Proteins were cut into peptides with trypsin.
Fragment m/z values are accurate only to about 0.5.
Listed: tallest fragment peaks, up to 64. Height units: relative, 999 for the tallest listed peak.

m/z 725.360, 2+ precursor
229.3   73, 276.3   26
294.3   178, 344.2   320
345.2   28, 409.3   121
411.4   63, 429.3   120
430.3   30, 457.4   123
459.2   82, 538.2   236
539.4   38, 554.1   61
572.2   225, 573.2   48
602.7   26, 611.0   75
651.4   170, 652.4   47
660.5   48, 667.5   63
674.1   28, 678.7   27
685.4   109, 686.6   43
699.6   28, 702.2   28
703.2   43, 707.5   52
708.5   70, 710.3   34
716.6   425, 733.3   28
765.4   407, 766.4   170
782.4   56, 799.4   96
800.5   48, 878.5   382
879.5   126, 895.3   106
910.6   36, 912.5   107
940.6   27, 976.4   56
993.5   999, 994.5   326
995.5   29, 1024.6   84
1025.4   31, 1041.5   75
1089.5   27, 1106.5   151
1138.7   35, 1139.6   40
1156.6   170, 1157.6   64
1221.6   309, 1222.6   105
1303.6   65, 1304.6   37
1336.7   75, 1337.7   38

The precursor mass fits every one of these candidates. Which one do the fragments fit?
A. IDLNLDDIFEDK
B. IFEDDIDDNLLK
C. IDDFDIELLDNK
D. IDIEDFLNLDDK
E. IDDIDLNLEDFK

E, IDDIDLNLEDFK. Matched ions (b and y): 11 for A, 4 for B, 9 for C, 6 for D and 22 for E.

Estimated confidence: 99%
Labelled peaks:
y2: 294.3
y3: 409.3
y4: 538.2
y5: 651.4
y6: 765.4
y7: 878.5
y8: 993.5
y9: 1106.5
y10: 1221.6
y11: 1336.7
b2: 229.3
b3: 344.2
b4: 457.4
b5: 572.2
b6: 685.4
b7: 799.4
b8: 912.5
b9: 1041.5
b10: 1156.6
b11: 1303.6
y2-H2O: 276.3
y8-NH3: 976.4
y9-NH3: 1089.5
b6-H2O: 667.5
b7-NH3: 782.4
b9-NH3: 1024.6
b10-H2O: 1138.7
b10-NH3: 1139.6
a4: 429.3
p-H2O++: 716.6
b5 iso1: 573.2
y5 iso1: 652.4
b6 iso1: 686.6
y6 iso1: 766.4
b7 iso1: 800.5
y7 iso1: 879.5
y8 iso1: 994.5
b9-NH3 iso1: 1025.4
b10 iso1: 1157.6
y10 iso1: 1222.6
b11 iso1: 1304.6
y11 iso1: 1337.7